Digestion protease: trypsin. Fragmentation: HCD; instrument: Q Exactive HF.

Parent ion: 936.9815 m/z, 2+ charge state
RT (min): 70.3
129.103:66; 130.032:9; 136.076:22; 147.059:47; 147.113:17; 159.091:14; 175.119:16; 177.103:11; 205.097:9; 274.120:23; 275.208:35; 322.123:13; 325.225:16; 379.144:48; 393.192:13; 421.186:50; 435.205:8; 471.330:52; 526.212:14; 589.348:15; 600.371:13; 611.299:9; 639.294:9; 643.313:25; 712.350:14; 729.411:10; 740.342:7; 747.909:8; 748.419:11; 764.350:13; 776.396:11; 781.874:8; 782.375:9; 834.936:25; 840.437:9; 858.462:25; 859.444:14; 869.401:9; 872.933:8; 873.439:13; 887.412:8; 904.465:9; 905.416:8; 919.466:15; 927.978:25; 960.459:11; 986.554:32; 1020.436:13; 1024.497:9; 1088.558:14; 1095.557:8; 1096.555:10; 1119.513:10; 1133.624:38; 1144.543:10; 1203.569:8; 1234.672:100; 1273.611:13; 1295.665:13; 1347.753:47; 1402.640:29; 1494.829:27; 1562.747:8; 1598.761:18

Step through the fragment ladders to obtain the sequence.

The precursor sits at m/z 936.9815 with charge 2+, so the neutral mass is 1871.948 Da.

From the C-terminus, the y series, with water plus one proton (19.018) as its origin:
y1 147.113: +128.095 = K
y2 275.208: +128.095 = K
y4 471.330: +196.122 = a gap that fits P + V (order open)
y5 600.371: +129.041 = E
y6 729.411: +129.040 = E
y7 858.462: +129.051 = E
y8 986.554: +128.092 = K
y9 1133.624: +147.070 = F
y10 1234.672: +101.048 = T
y11 1347.753: +113.081 = L/I
y12 1494.829: +147.076 = F
Difference between MH+ and the last y ion: 378.13 = a gap, left open

b series, N-terminal residue first, counted from a proton (1.007):
b2 205.097: +204.090 = a gap that fits F + G (order open)
b? 379.144: +174.047 = a mass that would fit S + S
b? 526.212: +147.068 = F
b? 639.294: +113.082 = L/I
b? 740.342: +101.048 = T
b? 887.412: +147.070 = F
b? 1144.543: +257.131 = a gap that fits A + W, or E + K, or R + T (order open)
b? 1402.640: +258.097 = a mass that would fit E + E
b? 1598.761: +196.121 = a gap that fits P + V (order open)
How far from the last b ion to MH+ minus water? 256.18 = a mass that would fit K + K

These singly charged ions give only part of the sequence: <gap 204.090><gap 174.047>FLTFKEEE<gap 196.121>KK. I and L are not distinguished.

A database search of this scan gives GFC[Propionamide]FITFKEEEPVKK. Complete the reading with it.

204.090 Da is GF, whose residues add up to 204.090.
174.047 Da is C[Propionamide], whose residues add up to 174.046.
196.121 Da is PV, whose residues add up to 196.121.
Calculated mass 1871.949 Da; observed 1871.948 Da.

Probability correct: 0.90
Assignments: 129.103 is y1-H2O+; 147.113 is y1+; 177.103 is a2+; 205.097 is b2+; 275.208 is y2+; 322.123 is internal-FC[Propionamide]; 325.225 is internal-PVK; 379.144 is b3+; 435.205 is internal-C[Propionamide]FI; 471.330 is y4+; 526.212 is b4+; 600.371 is y5+; 611.299 is a5+; 639.294 is b5+; 712.350 is a6+; 729.411 is y6+; 740.342 is b6+; 747.909 is y12++; 834.936 is y13++; 840.437 is y7-H2O+; 858.462 is y7+; 869.401 is b7-H2O+; 887.412 is b7+; 927.978 is prec-H2O++; 986.554 is y8+; 1133.624 is y9+; 1144.543 is b9+; 1234.672 is y10+; 1273.611 is b10+; 1347.753 is y11+; 1402.640 is b11+; 1494.829 is y12+; 1598.761 is b13+